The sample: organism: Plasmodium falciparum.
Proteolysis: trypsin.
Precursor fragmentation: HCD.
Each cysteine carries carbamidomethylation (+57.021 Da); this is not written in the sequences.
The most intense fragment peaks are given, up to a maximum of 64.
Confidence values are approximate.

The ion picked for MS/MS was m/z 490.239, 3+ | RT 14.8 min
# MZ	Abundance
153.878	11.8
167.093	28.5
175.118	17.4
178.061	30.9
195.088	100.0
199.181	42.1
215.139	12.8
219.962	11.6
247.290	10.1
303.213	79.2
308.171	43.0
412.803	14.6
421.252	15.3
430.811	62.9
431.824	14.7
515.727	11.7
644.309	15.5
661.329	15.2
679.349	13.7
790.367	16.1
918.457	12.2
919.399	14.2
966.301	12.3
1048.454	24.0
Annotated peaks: 175.118 y1, 303.213 y2, 661.329 y5, 790.367 y6, 919.399 y7, 1048.454 y8, 195.088 b2, 308.171 b3, 421.252 b4, 679.349 b6, 644.309 y5-NH3, 515.727 y8-H2O++, 167.093 a2
Ranking:
  GHLIEEEENDKR	0.99
Modifications: none
Elemental formula: C60H97N19O24
Calculated monoisotopic mass: 1467.6954 Da
Share of listed intensity explained: 63%
Bonds covered: 8 of 11
Residues whose order the peaks leave open: G1-H2, E8-D10